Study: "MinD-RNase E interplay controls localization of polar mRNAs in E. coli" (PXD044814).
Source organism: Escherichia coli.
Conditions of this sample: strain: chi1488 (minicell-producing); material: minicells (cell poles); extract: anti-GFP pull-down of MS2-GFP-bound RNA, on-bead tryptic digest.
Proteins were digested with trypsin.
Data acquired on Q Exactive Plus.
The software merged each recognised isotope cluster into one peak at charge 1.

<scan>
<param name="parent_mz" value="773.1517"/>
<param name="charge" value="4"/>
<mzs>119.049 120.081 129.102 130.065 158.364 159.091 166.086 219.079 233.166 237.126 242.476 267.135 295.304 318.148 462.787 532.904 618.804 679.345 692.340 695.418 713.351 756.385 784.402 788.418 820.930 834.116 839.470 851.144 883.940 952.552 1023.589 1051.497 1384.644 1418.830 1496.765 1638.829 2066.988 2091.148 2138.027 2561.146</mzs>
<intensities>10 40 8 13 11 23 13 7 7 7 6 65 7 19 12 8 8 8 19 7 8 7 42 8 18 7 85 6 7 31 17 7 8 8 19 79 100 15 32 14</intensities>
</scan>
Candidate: GGTRIPISGIAGDQQAALFGQLC[Carbamidomethyl]VKEGM[Oxidation]AK
Confidence: probable
Mods: carbamidomethylation on C23 and oxidation on M28
Chemical formula: C132H221N39O42S2
Bond coverage: 11 of 29
Source protein: Glycerol kinase (glpK, P0A6F4)
Protein positions: 234-263
Protein's organism: Escherichia coli
Order taken from the database: G1-I7, S8-G9, G12-Q14, G20-V24, K25-K30
Fragment annotation: 679.345: y6 | 618.804: y11^2 | 692.340: y12^2 | 1496.765: y13 | 784.402: y14^2 | 1638.829: y15 | 883.940: y16^2 | 2066.988: y19 | 2138.027: y20 | 713.351: y20^3 | 695.418: b7 | 839.470: b9 | 952.552: b10 | 1023.589: b11 | 129.102: y1-H2O | 788.418: b17-H2O^2 | 219.079: int. M[Oxidation]A | 120.081: Imm-F